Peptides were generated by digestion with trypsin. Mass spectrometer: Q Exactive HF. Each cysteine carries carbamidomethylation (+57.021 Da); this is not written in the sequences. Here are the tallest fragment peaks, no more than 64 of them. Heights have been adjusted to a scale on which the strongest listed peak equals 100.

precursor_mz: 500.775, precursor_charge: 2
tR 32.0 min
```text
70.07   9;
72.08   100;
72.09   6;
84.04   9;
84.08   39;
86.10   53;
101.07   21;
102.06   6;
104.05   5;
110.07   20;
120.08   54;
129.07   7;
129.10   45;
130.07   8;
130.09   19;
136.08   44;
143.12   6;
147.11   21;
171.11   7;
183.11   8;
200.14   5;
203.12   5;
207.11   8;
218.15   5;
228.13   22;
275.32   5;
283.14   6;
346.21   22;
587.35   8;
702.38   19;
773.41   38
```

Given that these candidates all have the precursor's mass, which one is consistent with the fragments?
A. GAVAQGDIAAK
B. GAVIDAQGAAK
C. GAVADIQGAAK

C, GAVADIQGAAK. Tally of matched b and y ions: 6 for A, 6 for B and 8 for C.

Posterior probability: 99%
Peaks accounted for: V immonium 72.08; Q-NH3 immonium 84.04; K-NH3 immonium 84.08; L/I immonium 86.10; a2 101.07; b2 129.07; y1-H2O 129.10; y1-NH3 130.09; internal-AV-CO 143.12; y1 147.11; internal-AV 171.11; a3 200.14; y2 218.15; b3 228.13; y4 346.21; y6 587.35; y7 702.38; y8 773.41